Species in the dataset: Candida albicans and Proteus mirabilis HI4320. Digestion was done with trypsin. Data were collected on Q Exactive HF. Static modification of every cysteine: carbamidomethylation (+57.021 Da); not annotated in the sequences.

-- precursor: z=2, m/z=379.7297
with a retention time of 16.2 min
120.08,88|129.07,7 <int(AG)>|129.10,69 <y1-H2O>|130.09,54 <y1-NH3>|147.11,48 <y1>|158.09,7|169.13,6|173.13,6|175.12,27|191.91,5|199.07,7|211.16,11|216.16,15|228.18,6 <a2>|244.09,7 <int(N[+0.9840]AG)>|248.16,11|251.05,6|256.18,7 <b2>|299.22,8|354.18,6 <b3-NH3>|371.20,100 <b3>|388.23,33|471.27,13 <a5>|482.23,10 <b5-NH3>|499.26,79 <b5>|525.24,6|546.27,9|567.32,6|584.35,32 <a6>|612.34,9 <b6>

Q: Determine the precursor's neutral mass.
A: Computed: 757.445 Da. Method: (m/z − 1.00728) × 2.

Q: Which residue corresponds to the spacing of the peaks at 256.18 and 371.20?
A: The difference is 115.02, which corresponds to asparagine (N) with deamidation, residue mass 115.03.

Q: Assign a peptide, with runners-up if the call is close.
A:
  VRN[+0.9840]AGIK 95%